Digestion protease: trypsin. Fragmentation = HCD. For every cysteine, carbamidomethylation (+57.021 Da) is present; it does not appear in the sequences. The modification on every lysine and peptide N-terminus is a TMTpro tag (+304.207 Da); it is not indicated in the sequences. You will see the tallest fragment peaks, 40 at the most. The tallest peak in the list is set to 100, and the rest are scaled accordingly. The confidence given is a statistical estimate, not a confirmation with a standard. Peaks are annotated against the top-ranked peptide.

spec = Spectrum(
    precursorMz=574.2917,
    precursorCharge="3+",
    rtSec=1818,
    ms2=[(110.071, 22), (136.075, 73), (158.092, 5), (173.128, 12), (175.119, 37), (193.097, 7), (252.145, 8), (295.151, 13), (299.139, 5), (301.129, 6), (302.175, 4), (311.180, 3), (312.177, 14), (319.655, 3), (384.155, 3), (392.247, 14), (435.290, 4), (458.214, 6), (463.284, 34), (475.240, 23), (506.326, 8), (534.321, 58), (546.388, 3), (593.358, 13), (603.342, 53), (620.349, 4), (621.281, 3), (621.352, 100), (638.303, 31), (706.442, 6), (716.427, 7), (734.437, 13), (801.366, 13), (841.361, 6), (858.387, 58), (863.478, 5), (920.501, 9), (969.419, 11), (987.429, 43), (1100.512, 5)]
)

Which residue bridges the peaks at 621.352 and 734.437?
Spacing 113.085 -> leucine or isoleucine (L/I), residue mass 113.084.

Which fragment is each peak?
- y1, 175.119
- y2, 312.177
- y3, 475.240
- y4, 638.303
- y4++, 319.655
- y5, 801.366
- y6, 858.387
- y7, 987.429
- y8, 1100.512
- b1, 392.247
- b2, 463.284
- b3, 534.321
- b4, 621.352
- b5, 734.437
- b6, 863.478
- b7, 920.501
- y1-NH3, 158.092
- y2-NH3, 295.151
- y3-NH3, 458.214
- y4-NH3, 621.281
- y6-NH3, 841.361
- y7-H2O, 969.419
- b4-H2O, 603.342
- b5-H2O, 716.427
- a2, 435.290
- a3, 506.326
- a4, 593.358
- a5, 706.442
- int(YH), 301.129
- int(GYY), 384.155
- immonium H, 110.071
- immonium Y, 136.075

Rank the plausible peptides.
SAASIEGYYYHR, probability 99%

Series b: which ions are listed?
b1, b2, b3, b4, b5, b6 and b7.

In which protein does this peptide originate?
Glucose-induced degradation protein 4 homolog (GID4, Q8IVV7), residues 265 to 276.